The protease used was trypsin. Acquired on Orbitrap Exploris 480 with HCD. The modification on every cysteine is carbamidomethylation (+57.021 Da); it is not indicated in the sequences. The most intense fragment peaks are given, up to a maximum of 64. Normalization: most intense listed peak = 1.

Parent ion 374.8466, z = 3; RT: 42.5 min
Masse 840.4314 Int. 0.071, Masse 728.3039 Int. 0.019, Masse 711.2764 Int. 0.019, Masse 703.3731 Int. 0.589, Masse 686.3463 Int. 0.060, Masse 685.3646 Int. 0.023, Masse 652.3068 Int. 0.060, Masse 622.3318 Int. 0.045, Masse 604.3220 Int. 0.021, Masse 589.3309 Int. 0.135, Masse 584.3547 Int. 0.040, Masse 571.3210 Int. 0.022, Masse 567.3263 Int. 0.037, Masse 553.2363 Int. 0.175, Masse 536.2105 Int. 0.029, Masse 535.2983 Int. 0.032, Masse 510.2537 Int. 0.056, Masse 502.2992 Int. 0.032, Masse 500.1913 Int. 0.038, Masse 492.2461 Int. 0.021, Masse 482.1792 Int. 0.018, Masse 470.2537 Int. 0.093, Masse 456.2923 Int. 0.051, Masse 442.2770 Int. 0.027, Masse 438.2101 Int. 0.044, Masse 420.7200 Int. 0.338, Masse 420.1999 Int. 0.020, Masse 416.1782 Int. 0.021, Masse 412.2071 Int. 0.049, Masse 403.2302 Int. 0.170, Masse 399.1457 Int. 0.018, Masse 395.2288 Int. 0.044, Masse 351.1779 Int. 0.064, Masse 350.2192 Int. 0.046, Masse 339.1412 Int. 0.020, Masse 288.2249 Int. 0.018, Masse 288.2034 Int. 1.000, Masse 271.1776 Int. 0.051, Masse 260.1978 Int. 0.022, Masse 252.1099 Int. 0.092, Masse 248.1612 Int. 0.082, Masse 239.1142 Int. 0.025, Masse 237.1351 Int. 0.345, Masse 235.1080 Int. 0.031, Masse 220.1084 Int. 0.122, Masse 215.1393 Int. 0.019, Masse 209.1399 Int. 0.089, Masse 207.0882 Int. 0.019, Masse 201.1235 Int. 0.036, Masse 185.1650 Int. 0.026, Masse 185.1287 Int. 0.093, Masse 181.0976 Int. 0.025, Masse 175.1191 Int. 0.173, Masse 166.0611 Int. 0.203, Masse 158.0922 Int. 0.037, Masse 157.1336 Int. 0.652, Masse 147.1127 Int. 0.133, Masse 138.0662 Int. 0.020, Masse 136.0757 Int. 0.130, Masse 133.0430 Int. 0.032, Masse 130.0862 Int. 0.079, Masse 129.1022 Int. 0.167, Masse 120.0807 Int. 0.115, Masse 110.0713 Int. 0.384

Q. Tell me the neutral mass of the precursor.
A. It is 1121.518 Da, since (m/z − 1.00728) × 3 gives that value.

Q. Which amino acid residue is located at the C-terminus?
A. Lysine (K).

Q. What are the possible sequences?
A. CTHTIDFTK
Est. probability: 0.99

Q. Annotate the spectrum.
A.
imm H 110.07
imm F 120.08
y1-H2O 129.10
y1-NH3 130.09
a1 133.04
y1 147.11
y2 248.16
y3 395.23
b3 399.15
b4-H2O 482.18
y4-H2O 492.25
b4 500.19
y4 510.25
b6 728.30

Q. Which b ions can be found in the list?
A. b3, b4 and b6.